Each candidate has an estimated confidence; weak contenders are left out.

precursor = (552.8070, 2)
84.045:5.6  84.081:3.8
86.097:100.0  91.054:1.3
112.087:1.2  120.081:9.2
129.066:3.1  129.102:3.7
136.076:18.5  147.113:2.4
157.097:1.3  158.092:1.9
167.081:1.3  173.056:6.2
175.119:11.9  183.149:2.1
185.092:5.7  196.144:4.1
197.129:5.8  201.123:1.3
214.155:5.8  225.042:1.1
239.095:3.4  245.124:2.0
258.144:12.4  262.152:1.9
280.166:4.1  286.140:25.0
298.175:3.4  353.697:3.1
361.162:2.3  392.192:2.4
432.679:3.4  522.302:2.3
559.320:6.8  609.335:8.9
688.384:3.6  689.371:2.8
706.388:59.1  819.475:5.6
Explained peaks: y1 (175.119), y2 (262.152), y4 (522.302), y5 (609.335), y6 (706.388), y6^2 (353.697), y7 (819.475), b2 (173.056), b3 (286.140), y1-17 (158.092), y2-17 (245.124), y3-17 (392.192), y6-18 (688.384), a3 (258.144), PS-28 internal (157.097), PS-18 internal (167.081), PS internal (185.092), SI internal (201.123), LPS-18 internal (280.166), LPS internal (298.175), L/I immonium (86.097), R-17 immonium (112.087), F immonium (120.081)
Best match: DGLLPSIFSR
How sure: very high
Molecular formula: C50H81N13O15; Share of listed intensity explained: 78%; Cleavages seen: 7 of 9; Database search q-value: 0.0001; Stretches of unproven order: D1-G2, I7-F8

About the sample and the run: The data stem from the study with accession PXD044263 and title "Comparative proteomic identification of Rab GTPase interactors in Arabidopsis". organism=Arabidopsis thaliana. The digesting enzyme was trypsin. Analysis was carried out on Q Exactive.